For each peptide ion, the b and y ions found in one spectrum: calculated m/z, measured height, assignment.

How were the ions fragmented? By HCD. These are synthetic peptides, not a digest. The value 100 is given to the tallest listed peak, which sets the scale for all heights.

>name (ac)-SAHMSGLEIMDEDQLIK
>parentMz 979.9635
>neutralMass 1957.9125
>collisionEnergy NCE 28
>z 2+
mass & Intensity (%) & annotation \\
147.113 & 15 & y1 \\
260.197 & 21 & y2 \\
338.146 & 100 & b3 \\
373.281 & 10 & y3 \\
469.186 & 51 & b4 \\
484.729 & 3 & b9^2 \\
501.340 & 18 & y4 \\
550.249 & 2 & b10^2 \\
556.218 & 31 & b5 \\
607.763 & 1 & b11^2 \\
613.240 & 17 & b6 \\
616.366 & 9 & y5 \\
672.284 & 3 & b12^2 \\
726.324 & 24 & b7 \\
729.797 & 2 & b13^2 \\
745.409 & 15 & y6 \\
793.827 & 2 & b14^2 \\
850.369 & 10 & b15^2 \\
855.367 & 32 & b8 \\
860.436 & 13 & y7 \\
879.924 & 25 & y15^2 \\
906.911 & 2 & b16^2 \\
915.442 & 7 & y16^2 \\
968.451 & 31 & b9 \\
991.477 & 23 & y8 \\
1099.491 & 13 & b10 \\
1104.561 & 15 & y9 \\
1214.518 & 10 & b11 \\
1233.603 & 16 & y10 \\
1343.561 & 5 & b12 \\
1346.687 & 5 & y11 \\
1403.709 & 18 & y12 \\
1458.588 & 8 & b13 \\
1490.741 & 30 & y13 \\
1586.646 & 6 & b14 \\
1621.781 & 14 & y14 \\
1699.730 & 5 & b15 \\
1812.814 & 1 & b16 \\
//

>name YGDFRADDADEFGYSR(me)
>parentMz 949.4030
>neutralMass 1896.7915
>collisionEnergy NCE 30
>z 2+
mass & Intensity (%) & annotation \\
189.135 & 7 & y1 \\
336.119 & 4 & b3 \\
496.251 & 3 & y4 \\
639.289 & 2 & b5 \\
643.320 & 6 & y5 \\
772.362 & 18 & y6 \\
781.847 & 100 & y13^2 \\
825.353 & 9 & b7 \\
839.361 & 4 & y14^2 \\
887.389 & 2 & y7 \\
940.380 & 29 & b8 \\
958.427 & 21 & y8 \\
1073.453 & 11 & y9 \\
1126.444 & 16 & b10 \\
1188.480 & 5 & y10 \\
1255.486 & 5 & b11 \\
1259.517 & 8 & y11 \\
1459.576 & 1 & b13 \\
//

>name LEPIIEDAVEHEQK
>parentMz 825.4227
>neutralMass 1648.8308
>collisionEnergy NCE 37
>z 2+
mass & Intensity (%) & annotation \\
147.113 & 18 & y1 \\
243.134 & 75 & b2 \\
275.171 & 18 & y2 \\
340.187 & 26 & b3 \\
404.214 & 12 & y3 \\
453.271 & 33 & b4 \\
541.273 & 82 & y4 \\
566.355 & 4 & b5 \\
599.291 & 12 & y10^2 \\
670.315 & 50 & y5 \\
704.359 & 18 & y12^2 \\
769.384 & 31 & y6 \\
840.421 & 56 & y7 \\
955.448 & 53 & y8 \\
1084.491 & 85 & y9 \\
1197.575 & 100 & y10 \\
1310.659 & 7 & y11 \\
1407.711 & 6 & y12 \\
//

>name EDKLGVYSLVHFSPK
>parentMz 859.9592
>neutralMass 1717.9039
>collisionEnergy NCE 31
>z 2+
mass & Intensity (%) & annotation \\
147.113 & 9 & y1 \\
244.166 & 70 & y2 \\
245.077 & 3 & b2 \\
331.198 & 42 & y3 \\
373.172 & 23 & b3 \\
478.266 & 21 & y4 \\
486.256 & 60 & b4 \\
503.266 & 1 & b9^2 \\
543.277 & 16 & b5 \\
615.325 & 51 & y5 \\
617.335 & 5 & y11^2 \\
621.330 & 5 & b11^2 \\
642.346 & 20 & b6 \\
673.877 & 5 & y12^2 \\
714.393 & 23 & y6 \\
737.924 & 28 & y13^2 \\
786.906 & 4 & b14^2 \\
795.438 & 10 & y14^2 \\
805.409 & 8 & b7 \\
827.477 & 12 & y7 \\
892.441 & 3 & b8 \\
914.509 & 35 & y8 \\
1005.525 & 4 & b9 \\
1077.573 & 86 & y9 \\
1104.594 & 10 & b10 \\
1176.641 & 18 & y10 \\
1233.663 & 100 & y11 \\
1241.652 & 7 & b11 \\
1346.747 & 38 & y12 \\
1388.721 & 8 & b12 \\
1475.753 & 11 & b13 \\
//

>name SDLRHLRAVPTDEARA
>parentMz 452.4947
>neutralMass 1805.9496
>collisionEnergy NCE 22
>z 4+
mass & Intensity (%) & annotation \\
203.066 & 1 & b2 \\
223.622 & 2 & y4^2 \\
246.156 & 5 & y2 \\
281.135 & 11 & y5^2 \\
305.159 & 1 & b5^2 \\
317.193 & 38 & y3 \\
350.205 & 27 & b9^3 \\
380.185 & 5 & y7^2 \\
382.556 & 14 & b10^3 \\
416.239 & 18 & b11^3 \\
439.751 & 1 & b7^2 \\
446.236 & 46 & y4 \\
454.581 & 32 & b12^3 \\
475.270 & 1 & b8^2 \\
497.595 & 3 & b13^3 \\
524.804 & 100 & b9^2 \\
535.638 & 2 & y14^3 \\
561.263 & 49 & y5 \\
623.854 & 18 & b11^2 \\
662.310 & 6 & y6 \\
681.368 & 18 & b12^2 \\
//

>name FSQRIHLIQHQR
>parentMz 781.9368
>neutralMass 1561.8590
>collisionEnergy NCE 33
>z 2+
mass & Intensity (%) & annotation \\
175.119 & 100 & y1 \\
303.178 & 19 & y2 \\
440.236 & 23 & y3 \\
466.265 & 9 & y7^2 \\
519.267 & 33 & b4 \\
562.322 & 12 & b9^2 \\
568.295 & 30 & y4 \\
600.857 & 9 & y9^2 \\
630.852 & 9 & b10^2 \\
632.352 & 10 & b5 \\
664.887 & 12 & y10^2 \\
681.379 & 35 & y5 \\
694.881 & 36 & b11^2 \\
769.410 & 19 & b6 \\
794.463 & 32 & y6 \\
882.494 & 23 & b7 \\
931.522 & 80 & y7 \\
995.578 & 39 & b8 \\
1044.606 & 51 & y8 \\
1123.637 & 46 & b9 \\
1260.696 & 23 & b10 \\
1388.755 & 41 & b11 \\
//

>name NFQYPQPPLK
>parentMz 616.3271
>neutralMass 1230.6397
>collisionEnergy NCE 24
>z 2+
mass & Intensity (%) & annotation \\
147.113 & 2 & y1 \\
262.119 & 24 & b2 \\
340.211 & 5 & y6^2 \\
357.250 & 2 & y3 \\
390.177 & 50 & b3 \\
454.302 & 34 & y4 \\
485.771 & 6 & y8^2 \\
553.241 & 25 & b4 \\
559.306 & 6 & y9^2 \\
582.361 & 3 & y5 \\
679.414 & 100 & y6 \\
778.352 & 4 & b6 \\
842.477 & 68 & y7 \\
970.536 & 45 & y8 \\
//

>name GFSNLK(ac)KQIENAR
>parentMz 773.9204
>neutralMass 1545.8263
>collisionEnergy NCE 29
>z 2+
mass & Intensity (%) & annotation \\
175.119 & 14 & y1 \\
205.097 & 13 & b2 \\
246.156 & 7 & y2 \\
292.129 & 9 & b3 \\
360.199 & 26 & y3 \\
406.172 & 8 & b4 \\
489.242 & 29 & y4 \\
514.796 & 16 & y8^2 \\
519.256 & 18 & b5 \\
571.338 & 17 & y9^2 \\
602.326 & 35 & y5 \\
628.359 & 32 & y10^2 \\
671.875 & 77 & y11^2 \\
689.362 & 16 & b6 \\
730.384 & 84 & y6 \\
745.410 & 13 & y12^2 \\
817.457 & 5 & b7 \\
858.479 & 100 & y7 \\
945.515 & 14 & b8 \\
1028.585 & 80 & y8 \\
1058.599 & 9 & b9 \\
1141.669 & 20 & y9 \\
1187.642 & 8 & b10 \\
1255.712 & 8 & y10 \\
1342.744 & 7 & y11 \\
//

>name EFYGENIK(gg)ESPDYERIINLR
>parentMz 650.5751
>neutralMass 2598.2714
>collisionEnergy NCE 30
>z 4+
mass & Intensity (%) & annotation \\
175.119 & 3 & y1 \\
277.118 & 6 & b2 \\
392.761 & 2 & y6^2 \\
430.238 & 10 & y10^3 \\
538.814 & 20 & y8^2 \\
582.976 & 23 & y13^3 \\
596.328 & 7 & y9^2 \\
620.671 & 11 & y14^3 \\
644.854 & 66 & y10^2 \\
658.685 & 10 & y15^3 \\
688.370 & 62 & y11^2 \\
701.699 & 4 & y16^3 \\
720.706 & 17 & y17^3 \\
752.891 & 100 & y12^2 \\
775.061 & 22 & y18^3 \\
824.084 & 1 & y19^3 \\
853.373 & 1 & b7 \\
873.960 & 41 & y13^2 \\
930.502 & 8 & y14^2 \\
987.524 & 5 & y15^2 \\
1052.045 & 1 & y16^2 \\
1080.556 & 2 & y17^2 \\
//

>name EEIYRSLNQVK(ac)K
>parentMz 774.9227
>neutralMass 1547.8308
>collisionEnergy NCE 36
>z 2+
mass & Intensity (%) & annotation \\
147.113 & 24 & y1 \\
259.092 & 29 & b2 \\
317.218 & 100 & y2 \\
372.177 & 8 & b3 \\
416.287 & 12 & y3 \\
503.254 & 3 & b8^2 \\
535.240 & 1 & b4 \\
544.345 & 1 & y4 \\
567.283 & 5 & b9^2 \\
589.338 & 1 & y9^2 \\
645.880 & 5 & y10^2 \\
658.388 & 4 & y5 \\
691.341 & 11 & b5 \\
710.401 & 3 & y11^2 \\
778.373 & 7 & b6 \\
858.504 & 5 & y7 \\
891.457 & 13 & b7 \\
1005.500 & 39 & b8 \\
1014.605 & 4 & y8 \\
1133.559 & 59 & b9 \\
1177.669 & 9 & y9 \\
1232.627 & 37 & b10 \\
1290.753 & 5 & y10 \\
1402.733 & 13 & b11 \\
//